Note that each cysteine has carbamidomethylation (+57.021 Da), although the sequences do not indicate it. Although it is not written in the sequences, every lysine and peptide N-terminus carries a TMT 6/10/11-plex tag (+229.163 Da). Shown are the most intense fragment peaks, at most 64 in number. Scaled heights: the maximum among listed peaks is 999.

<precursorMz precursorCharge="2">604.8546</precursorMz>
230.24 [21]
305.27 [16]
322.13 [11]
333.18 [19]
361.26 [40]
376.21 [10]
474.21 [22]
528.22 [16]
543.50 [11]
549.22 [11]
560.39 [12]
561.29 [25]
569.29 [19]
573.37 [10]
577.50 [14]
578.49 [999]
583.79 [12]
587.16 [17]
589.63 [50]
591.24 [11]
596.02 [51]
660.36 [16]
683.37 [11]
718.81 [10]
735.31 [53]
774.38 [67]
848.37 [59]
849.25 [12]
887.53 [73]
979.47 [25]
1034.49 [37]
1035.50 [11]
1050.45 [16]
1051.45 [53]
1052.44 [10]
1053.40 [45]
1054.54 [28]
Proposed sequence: MISVNIFR
Reliability: 0.99
Mods: only the fixed ones
Formula: C52[13C]4H94N13[15N]O13S
Monoisotopic mass: 1207.6950 Da
Error: -0.3 ppm
Share of listed intensity explained: 23%
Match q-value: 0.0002
Protein: Serine/threonine-protein phosphatase 2A 56 kDa regulatory subunit beta isoform (Ppp2r5b, Q6PD28)
Residues: 132-139
Taxon: Mus musculus
Annotated peaks:
- 887.53: b6
- 774.38: b5
- 848.37: y7
- 735.31: y6
- 596.02: precursor-18^2
- 361.26: b1
- 1034.49: b7
- 561.29: b3
- 474.21: b2
- 849.25: y7 iso1
- 1035.50: b7 iso1

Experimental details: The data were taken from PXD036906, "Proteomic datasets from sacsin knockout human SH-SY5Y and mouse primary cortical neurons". The biological source of the sample is Mus musculus. The protein sample was treated with trypsin for digestion. Tandem mass spectra were obtained by CID. Fragment tolerance: 0.5 m/z.